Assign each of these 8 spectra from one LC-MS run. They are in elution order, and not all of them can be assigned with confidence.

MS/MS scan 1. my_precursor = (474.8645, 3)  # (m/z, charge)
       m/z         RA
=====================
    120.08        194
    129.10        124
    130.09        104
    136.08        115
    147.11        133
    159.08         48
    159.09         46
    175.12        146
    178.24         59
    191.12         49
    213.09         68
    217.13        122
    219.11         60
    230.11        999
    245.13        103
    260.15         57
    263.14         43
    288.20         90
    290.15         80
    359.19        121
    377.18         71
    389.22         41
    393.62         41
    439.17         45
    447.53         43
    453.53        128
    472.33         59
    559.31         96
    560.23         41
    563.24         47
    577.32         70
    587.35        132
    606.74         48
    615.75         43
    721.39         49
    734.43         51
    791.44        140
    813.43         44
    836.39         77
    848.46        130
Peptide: DM(+15.99)QDIEFTIEK plus a calcium ion in place of two protons (+37.947 Da), site not determined (0.40)
Measured neutral mass: 1421.572 Da
Annotation:
120.08: immonium F
129.10: y1-18
130.09: y1-17
147.11: y1
453.53: prec-64^3

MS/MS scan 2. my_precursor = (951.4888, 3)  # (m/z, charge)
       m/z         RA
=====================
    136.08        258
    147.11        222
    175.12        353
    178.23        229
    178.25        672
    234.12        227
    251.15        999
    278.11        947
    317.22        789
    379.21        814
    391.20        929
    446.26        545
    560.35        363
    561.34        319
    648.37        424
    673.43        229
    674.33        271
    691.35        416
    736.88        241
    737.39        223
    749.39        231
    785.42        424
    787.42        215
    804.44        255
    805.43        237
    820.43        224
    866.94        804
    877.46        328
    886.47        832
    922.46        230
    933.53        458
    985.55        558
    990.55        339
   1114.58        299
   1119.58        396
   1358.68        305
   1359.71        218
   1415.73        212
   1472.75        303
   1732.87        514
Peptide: LHQLQEAGIEPYGGPFEVTHSTTAIR as its M+1 isotope (0.99)
Mods: none
Measured neutral mass: 2851.445 Da (M+1 peak)
Annotation:
136.08: immonium Y
175.12: y1
251.15: b2
278.11: internal YGG
379.21: b3
561.34: y5
648.37: y6
736.88: y14^2
749.39: b6
785.42: y7
820.43: b7
866.94: y16^2
877.46: b8
886.47: y8
922.46: y17-18^2
985.55: y9
990.55: b9
1114.58: y10
1119.58: b10
1415.73: y13
1472.75: y14
1732.87: y16

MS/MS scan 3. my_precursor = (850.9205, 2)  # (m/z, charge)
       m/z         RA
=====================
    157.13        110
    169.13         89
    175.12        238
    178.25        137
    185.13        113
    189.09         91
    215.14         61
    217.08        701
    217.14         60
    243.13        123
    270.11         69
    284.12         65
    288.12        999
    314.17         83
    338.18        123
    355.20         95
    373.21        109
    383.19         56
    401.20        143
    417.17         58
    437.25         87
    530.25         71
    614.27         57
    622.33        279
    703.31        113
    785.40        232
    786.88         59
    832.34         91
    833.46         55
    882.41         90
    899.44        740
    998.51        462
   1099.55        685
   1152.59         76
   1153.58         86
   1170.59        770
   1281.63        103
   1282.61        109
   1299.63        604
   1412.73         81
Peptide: TDALEATVNYGQVYR as its M+1 isotope (0.99)
Mods: none
Protein match: 7,8-dihydroneopterin aldolase (Moth_0407, Q2RLE8)
Taxon: Moorella thermoacetica
Measured neutral mass: 1699.826 Da (M+1 peak)
Annotation:
157.13: internal AL-28
175.12: y1
185.13: internal AL
189.09: a2
215.14: internal LE-28
217.08: b2
243.13: internal LE
270.11: b3-18
288.12: b3
314.17: internal ALE
338.18: y2
373.21: a4
383.19: b4-18
401.20: b4
437.25: y3
530.25: b5
622.33: y5
785.40: y6
882.41: y7-17
899.44: y7
998.51: y8
1099.55: y9
1152.59: y10-18
1170.59: y10
1281.63: y11-18
1282.61: y11-17
1299.63: y11
1412.73: y12

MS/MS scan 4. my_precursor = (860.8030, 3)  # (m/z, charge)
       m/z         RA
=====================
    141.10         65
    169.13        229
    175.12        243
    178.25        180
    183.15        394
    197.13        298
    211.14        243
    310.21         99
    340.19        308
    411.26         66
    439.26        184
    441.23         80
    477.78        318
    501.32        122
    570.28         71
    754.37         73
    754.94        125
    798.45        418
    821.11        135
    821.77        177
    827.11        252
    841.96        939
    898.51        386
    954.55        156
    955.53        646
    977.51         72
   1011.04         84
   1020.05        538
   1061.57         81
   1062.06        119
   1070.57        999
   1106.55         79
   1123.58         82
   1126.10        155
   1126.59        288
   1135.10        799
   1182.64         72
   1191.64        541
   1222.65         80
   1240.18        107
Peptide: VPLETENLSSGLVVADRPAEVQVR as its M+2 isotope (0.99)
Mods: none
Protein match: YbbR-like protein (Moth_2247, Q2RGA5)
Taxon: Moorella thermoacetica
Measured neutral mass: 2579.387 Da (M+2 peak)
Annotation:
169.13: a2
175.12: y1
183.15: internal PL-28
197.13: b2
211.14: internal PL
310.21: b3
340.19: internal PLE
411.26: a4
439.26: b4
441.23: internal PLET
477.78: y8^2
501.32: y4
570.28: internal PLETE
754.94: y14^2
798.45: y7
827.11: y23^3
841.96: y16^2
898.51: y17^2
954.55: y8
955.53: y18^2
1011.04: y19-18^2
1020.05: y19^2
1061.57: y20-18^2
1062.06: y20-17^2
1070.57: y20^2
1123.58: y10-17
1126.59: y21-17^2
1135.10: y21^2
1182.64: y22-18^2
1191.64: y22^2
1240.18: y23^2

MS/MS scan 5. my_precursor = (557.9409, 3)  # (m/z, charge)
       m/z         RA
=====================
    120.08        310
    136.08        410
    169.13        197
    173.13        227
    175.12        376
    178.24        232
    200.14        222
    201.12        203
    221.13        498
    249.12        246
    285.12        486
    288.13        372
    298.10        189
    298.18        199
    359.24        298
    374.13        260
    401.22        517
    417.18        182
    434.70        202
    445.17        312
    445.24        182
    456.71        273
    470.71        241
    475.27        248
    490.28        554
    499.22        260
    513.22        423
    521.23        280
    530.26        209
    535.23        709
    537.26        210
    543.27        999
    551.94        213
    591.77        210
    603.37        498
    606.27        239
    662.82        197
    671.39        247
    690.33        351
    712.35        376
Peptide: TFVIPTNEELMIAR and a calcium ion in place of two protons (+37.947 Da), position not fixed by the fragments (0.90)
Measured neutral mass: 1670.801 Da
Annotation:
120.08: immonium F
175.12: y1
221.13: a2
249.12: b2
359.24: y3
490.28: y4
551.94: prec-18^3
603.37: y5
606.27: y10^2
662.82: y11^2
712.35: y12^2

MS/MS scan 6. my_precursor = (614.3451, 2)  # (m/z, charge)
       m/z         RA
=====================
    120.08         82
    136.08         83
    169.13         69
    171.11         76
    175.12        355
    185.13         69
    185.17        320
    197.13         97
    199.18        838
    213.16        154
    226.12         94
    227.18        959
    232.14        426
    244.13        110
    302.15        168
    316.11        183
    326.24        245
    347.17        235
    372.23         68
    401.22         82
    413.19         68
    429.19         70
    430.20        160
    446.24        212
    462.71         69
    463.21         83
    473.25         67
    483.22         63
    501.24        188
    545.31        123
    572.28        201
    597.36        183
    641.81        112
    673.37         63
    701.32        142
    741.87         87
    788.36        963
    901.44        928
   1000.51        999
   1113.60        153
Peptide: ILVISEYFSR as its M+1 isotope (0.99)
Mods: none
Protein match: Glycosyltransferase subfamily 4-like N-terminal domain-containing protein (Moth_0664, Q2RKP9)
Taxon: Moorella thermoacetica
Measured neutral mass: 1226.676 Da (M+1 peak)
Annotation:
120.08: immonium F
136.08: immonium Y
175.12: y1
185.17: internal LV-28
199.18: a2
213.16: internal LV
227.18: b2
326.24: b3
572.28: y4
701.32: y5
788.36: y6
901.44: y7
1000.51: y8
1113.60: y9

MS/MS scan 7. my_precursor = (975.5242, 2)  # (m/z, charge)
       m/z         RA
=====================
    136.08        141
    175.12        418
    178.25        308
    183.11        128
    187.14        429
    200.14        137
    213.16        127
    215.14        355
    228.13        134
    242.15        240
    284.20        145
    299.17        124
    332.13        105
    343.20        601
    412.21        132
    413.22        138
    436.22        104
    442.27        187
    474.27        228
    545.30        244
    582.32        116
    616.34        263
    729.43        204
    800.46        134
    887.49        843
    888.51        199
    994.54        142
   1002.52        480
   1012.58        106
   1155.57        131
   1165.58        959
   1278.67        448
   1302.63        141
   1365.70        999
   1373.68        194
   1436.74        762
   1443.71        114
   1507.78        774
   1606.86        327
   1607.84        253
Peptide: TLQVAASLYDSALAAGIER as its M+1 isotope (0.99)
Mods: none
Measured neutral mass: 1949.034 Da (M+1 peak)
Annotation:
136.08: immonium Y
175.12: y1
187.14: a2
200.14: internal QV-28
215.14: b2
228.13: internal QV
242.15: internal LQ
299.17: internal QVA
343.20: b3
442.27: b4
474.27: y4
545.30: y5
616.34: y6
800.46: y8
887.49: y9
1002.52: y10
1165.58: y11
1278.67: y12
1365.70: y13
1436.74: y14
1507.78: y15

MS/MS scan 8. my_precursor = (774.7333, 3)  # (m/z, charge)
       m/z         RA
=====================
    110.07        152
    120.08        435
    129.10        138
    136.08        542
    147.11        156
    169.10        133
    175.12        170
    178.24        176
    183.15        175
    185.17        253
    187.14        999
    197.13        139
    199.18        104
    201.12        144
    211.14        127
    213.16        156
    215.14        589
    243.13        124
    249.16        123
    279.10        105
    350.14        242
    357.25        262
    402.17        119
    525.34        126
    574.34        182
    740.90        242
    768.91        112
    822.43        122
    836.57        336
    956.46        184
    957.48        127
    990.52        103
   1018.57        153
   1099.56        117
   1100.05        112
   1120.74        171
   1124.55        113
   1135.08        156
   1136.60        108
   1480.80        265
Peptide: TLADYLYPAFFHQDLPAPLK as its M+2 isotope (0.90)
Mods: none
Protein match: Dissimilatory sulfite reductase beta subunit (Moth_1629, Q2RI08)
Taxon: Moorella thermoacetica
Measured neutral mass: 2321.178 Da (M+2 peak)
Annotation:
110.07: immonium H
120.08: immonium F
129.10: y1-18
136.08: immonium Y
147.11: y1
169.10: internal PA
183.15: internal LP-28
187.14: a2
197.13: b2-18
211.14: internal LP
215.14: b2
279.10: internal DY
350.14: internal ADY
357.25: y3
525.34: y5
740.90: y13^2
822.43: y14^2
1018.57: y9
1480.80: y13

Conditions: Taxonomy: Moorella thermoacetica ATCC 39073. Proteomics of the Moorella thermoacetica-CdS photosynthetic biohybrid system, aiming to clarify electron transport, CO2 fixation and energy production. Sample details: strain: ATCC 39073. Cleavage enzyme: trypsin. The mass spectrometer used was Orbitrap Fusion Lumos, with HCD as the fragmentation method.